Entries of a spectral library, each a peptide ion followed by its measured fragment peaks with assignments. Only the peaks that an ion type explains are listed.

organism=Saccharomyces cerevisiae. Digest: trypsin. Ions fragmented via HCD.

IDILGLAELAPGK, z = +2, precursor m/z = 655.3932
129.1030 7 y1-H2O
130.0874 2 y1-NH3
143.1186 3 int LG-CO
147.1138 7 y1
157.1349 5 int LA-CO
171.1134 5 int LG
185.1302 3 int LA
199.1814 11 int IL-CO
201.1240 18 a2
204.1348 12 y2
227.1773 7 int IL
229.1190 49 b2
242.1514 6 int GLA
283.1778 5 y3-H2O
284.1987 7 int ILG
301.1883 100 y3
314.1728 7 int LAE
314.2127 3 a3
342.2043 35 b3
355.2346 4 int LGLA
371.1922 3 int GLAE
372.2256 20 y4
385.2083 3 int AELA
399.2252 12 int DILG
485.3066 9 y5
512.3096 6 b5
614.3552 11 y6
685.3920 21 y7
798.4769 9 y8
855.4988 59 y9
968.5850 25 y10
1081.6754 4 y11
1196.6899 5 y12
ID confidence: 99%